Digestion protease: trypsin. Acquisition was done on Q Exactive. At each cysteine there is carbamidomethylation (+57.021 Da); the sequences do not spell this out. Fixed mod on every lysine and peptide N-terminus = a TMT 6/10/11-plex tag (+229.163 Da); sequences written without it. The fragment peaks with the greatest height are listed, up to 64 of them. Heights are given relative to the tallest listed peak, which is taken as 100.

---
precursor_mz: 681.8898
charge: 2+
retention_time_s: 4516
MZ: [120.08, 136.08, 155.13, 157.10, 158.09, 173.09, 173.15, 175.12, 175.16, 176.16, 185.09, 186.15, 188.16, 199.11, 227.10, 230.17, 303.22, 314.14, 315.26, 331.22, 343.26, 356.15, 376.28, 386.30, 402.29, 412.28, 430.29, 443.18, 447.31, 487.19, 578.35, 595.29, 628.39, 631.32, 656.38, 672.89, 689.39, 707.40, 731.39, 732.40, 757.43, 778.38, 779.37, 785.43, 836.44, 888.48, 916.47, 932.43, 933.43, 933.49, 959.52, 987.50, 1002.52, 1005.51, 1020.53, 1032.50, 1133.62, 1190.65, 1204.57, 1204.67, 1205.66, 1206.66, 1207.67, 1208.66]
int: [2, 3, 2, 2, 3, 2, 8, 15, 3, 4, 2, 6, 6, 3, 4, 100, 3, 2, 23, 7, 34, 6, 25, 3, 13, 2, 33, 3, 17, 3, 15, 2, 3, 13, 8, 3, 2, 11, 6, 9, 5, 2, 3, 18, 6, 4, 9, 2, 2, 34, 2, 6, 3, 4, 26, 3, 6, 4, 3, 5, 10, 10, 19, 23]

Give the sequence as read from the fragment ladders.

A precursor at m/z 681.8898 with charge 2+ means a neutral mass of 1361.765 Da.

y series (read from the C-terminus; start 19.018, water plus a proton):
y1 376.28: +357.26 = K(+229.16)
y2 447.31: +71.03 = A
y3 578.35: +131.04 = M
y4 707.40: +129.05 = E
y5 836.44: +129.04 = E
y6 933.49: +97.05 = P
y7 1020.53: +87.04 = S
Final y -> MH+: 342.24 = L/I with the terminal +229.16

b series, N-terminal residue first, counted from a proton (1.007):
b1 343.26: +342.25 = L/I with the terminal +229.16
b2 430.29: +87.03 = S
b4 656.38: +226.09 = maybe E + P; order not shown
b5 785.43: +129.05 = E
b6 916.47: +131.04 = M
b7 987.50: +71.03 = A
From the last b ion up to MH+ less water: 357.26 = K(+229.16)

The spectrum matches LSPEEMAK, whose calculated mass is 1361.763 Da. These steps cannot tell L from I.

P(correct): 0.99
Fragment assignments:
* 230.17 = tag ion
* 343.26 = b1
* 933.49 = y6
* 430.29 = b2
* 1020.53 = y7
* 376.28 = y1
* 315.26 = a1
* 785.43 = b5
* 447.31 = y2
* 578.35 = y3
* 402.29 = a2
* 707.40 = y4
* 916.47 = b6
* 656.38 = b4
* 987.50 = b7
* 836.44 = y5
* 356.15 = int. PEE
* 757.43 = a5
* 227.10 = int. PE
* 888.48 = a6
* 443.18 = int. SPEE
* 672.89 = precursor-18^2
* 199.11 = int. PE-28
* 1002.52 = y7-18
* 487.19 = int. PEEM
* 628.39 = a4
* 314.14 = int. SPE
* 412.28 = b2-18
* 185.09 = int. SP
* 157.10 = int. SP-28
* 689.39 = y4-18